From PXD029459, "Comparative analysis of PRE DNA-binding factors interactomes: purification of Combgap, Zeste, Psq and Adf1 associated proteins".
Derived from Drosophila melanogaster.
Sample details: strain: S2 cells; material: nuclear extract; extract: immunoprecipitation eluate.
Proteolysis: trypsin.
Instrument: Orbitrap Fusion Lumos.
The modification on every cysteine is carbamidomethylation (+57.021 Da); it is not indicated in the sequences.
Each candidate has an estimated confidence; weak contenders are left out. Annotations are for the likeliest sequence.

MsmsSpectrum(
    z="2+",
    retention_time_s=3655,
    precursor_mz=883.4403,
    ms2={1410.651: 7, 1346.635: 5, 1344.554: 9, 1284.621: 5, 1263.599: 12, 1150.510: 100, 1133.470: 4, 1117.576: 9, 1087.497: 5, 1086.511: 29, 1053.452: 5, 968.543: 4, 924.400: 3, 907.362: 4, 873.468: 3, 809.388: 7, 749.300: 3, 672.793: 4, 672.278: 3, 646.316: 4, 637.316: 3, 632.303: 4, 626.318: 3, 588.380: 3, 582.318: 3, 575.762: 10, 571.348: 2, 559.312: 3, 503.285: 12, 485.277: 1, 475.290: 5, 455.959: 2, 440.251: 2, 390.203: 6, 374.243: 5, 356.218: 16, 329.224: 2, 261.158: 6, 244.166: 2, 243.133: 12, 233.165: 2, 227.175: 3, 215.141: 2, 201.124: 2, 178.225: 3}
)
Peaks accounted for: 244.166 y2 +PK | 646.316 y6 | 809.388 y7 +Y | 924.400 y8 +D | 1053.452 y9 +E | 1150.510 y10 +P | 575.762 y10^2+ | 1263.599 y11 +L | 632.303 y11^2+ | 1410.651 y12 +F | 243.133 b2 +LE | 356.218 b3 +L | 503.285 b4 +F | 1086.511 y10-CH4SO | 1133.470 y10-NH3 | 485.277 b4-H2O | 1346.635 b11-H2O | 215.141 a2 | 475.290 a4 | 233.165 int. LF-CO | 261.158 int. LF | 374.243 int. LFL | 390.203 int. ELF
ID: LELFLPEDYPM[Oxidation]SAPK, almost certain
PTMs: oxidation on M11
Precursor mass error: +0.9 ppm
Bonds covered: 9 of 14
Measured neutral mass: 1764.866 Da
Stretches of unproven order: L1-E2, P10-A13, P14-K15